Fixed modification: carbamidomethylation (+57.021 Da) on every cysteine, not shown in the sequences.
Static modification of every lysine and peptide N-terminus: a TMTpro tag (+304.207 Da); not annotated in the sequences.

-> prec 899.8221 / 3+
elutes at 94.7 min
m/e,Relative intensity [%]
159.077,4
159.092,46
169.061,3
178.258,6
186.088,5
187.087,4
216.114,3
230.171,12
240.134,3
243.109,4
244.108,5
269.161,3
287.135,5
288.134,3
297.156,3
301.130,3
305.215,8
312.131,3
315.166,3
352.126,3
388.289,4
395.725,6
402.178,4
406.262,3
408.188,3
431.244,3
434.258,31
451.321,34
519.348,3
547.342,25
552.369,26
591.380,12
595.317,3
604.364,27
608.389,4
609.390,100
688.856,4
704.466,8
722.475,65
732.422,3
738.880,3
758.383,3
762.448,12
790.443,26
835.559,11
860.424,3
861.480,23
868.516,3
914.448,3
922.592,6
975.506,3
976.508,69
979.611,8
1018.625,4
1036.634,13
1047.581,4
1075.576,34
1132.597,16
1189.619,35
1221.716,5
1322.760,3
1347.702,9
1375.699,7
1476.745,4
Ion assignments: 451.321 = y1 +K, 552.369 = y2 +T, 609.390 = y3 +G, 722.475 = y4 +L, 835.559 = y5 +I, 922.592 = y6 +S, 979.611 = y7 +G, 1036.634 = y8 +G, 1221.716 = y10 +GQ, 1322.760 = y11 +T, 434.258 = b1 +E, 547.342 = b2 +I, 604.364 = b3 +G, 790.443 = b4 +W, 861.480 = b5 +A, 976.508 = b6 +D, 1075.576 = b7 +V, 1132.597 = b8 +G, 1189.619 = b9 +G, 1375.699 = b10 +W, 1476.745 = b11 +T, 591.380 = y3-H2O, 704.466 = y4-H2O, 1018.625 = y8-H2O, 406.262 = a1, 519.348 = a2, 762.448 = a4, 1047.581 = a7, 1347.702 = a10, 159.077 = int. TG, 186.088 = int. GQ, 216.114 = int. GW-CO, 243.109 = int. GQG, 244.108 = int. GW, 287.135 = int. TGQ, 288.134 = int. WT, 301.130 = int. GGW, 315.166 = int. GGSI, 402.178 = int. GGWT, 159.092 = immonium W, 305.215 = tag ion
Call: EIGWADVGGWTGQGGSILGTK, probability 0.99
Formula: C109[13C]14H191N27[15N]4O36; Precursor mass error: +0.9 ppm; Intensity explained: 89%; Protein's organism: Mus musculus; Neutral mass: 2696.444 Da; Order not shown by the fragments: G12-Q13

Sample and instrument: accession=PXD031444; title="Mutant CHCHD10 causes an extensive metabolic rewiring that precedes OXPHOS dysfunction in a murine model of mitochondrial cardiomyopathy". This one is from Mus musculus. The proteins underwent trypsin digestion. Measured on Orbitrap Fusion Lumos (HCD).